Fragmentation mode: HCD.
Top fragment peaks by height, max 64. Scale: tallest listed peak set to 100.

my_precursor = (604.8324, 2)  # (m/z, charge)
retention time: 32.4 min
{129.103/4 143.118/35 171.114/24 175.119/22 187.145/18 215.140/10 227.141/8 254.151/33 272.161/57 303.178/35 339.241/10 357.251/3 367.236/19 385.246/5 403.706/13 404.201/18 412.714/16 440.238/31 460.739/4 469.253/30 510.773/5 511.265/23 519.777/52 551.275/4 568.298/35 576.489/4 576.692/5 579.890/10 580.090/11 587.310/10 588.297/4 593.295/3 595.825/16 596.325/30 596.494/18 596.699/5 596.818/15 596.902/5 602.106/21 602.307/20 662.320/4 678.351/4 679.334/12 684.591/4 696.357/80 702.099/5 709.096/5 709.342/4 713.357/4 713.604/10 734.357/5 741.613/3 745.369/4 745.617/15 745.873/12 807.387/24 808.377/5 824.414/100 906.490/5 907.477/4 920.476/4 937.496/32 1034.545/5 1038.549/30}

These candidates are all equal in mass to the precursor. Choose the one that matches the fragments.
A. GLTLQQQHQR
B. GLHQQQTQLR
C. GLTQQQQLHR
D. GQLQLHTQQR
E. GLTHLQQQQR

A
b and y ions matched to peaks: 16 for A, 5 for B, 8 for C, 4 for D and 10 for E.

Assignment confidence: 0.99
Fragment annotation:
143.118  a2
171.114  b2
175.119  y1
187.145  internal LT-CO
215.140  internal LT
254.151  b3-H2O
272.161  b3
303.178  y2
357.251  a4
367.236  b4-H2O
385.246  b4
404.201  y6-NH3(2+)
412.714  y6(2+)
440.238  y3
460.739  y7-NH3(2+)
469.253  y7(2+)
510.773  y8-H2O(2+)
511.265  y8-NH3(2+)
519.777  y8(2+)
551.275  y4-NH3
568.298  y4
595.825  prec-H2O(2+)
679.334  y5-NH3
696.357  y5
807.387  y6-NH3
824.414  y6
906.490  b8
920.476  y7-NH3
937.496  y7
1034.545  b9
1038.549  y8